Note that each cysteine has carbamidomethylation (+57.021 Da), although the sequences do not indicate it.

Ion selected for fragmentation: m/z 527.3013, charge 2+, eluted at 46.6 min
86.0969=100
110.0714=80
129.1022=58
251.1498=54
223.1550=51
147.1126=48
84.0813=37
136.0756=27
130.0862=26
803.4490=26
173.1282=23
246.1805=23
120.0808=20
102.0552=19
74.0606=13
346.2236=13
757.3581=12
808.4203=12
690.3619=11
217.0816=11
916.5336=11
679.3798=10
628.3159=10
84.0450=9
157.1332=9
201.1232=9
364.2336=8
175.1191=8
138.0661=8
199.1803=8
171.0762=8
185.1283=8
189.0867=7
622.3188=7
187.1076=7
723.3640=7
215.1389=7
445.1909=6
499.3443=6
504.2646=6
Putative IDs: {"HLVTVEEVK": "secure"}
Elemental formula: C47H80N12O15
Theoretical neutral mass: 1052.5866 Da
Order not fixed by the main ion series: V3-V5
Fragment annotation: imm L/I 86.0969 | imm H 110.0714 | y1-H2O 129.1022 | b2 251.1498 | a2 223.1550 | y1 147.1126 | imm K-NH3 84.0813 | y1-NH3 130.0862 | y7 803.4490 | VT-CO internal 173.1282 | y2 246.1805 | imm E 102.0552 | imm T 74.0606 | b7 808.4203 | y8 916.5336 | b6 679.3798 | imm E-H2O 84.0450 | VT internal 201.1232 | y4 504.2646

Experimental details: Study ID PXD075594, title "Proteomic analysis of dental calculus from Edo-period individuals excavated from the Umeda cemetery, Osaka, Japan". Sample details: organism: Homo sapiens; material: dental calculus (archaeological). Digested with trypsin. Mass spectrometer Q Exactive Plus, fragmentation HCD.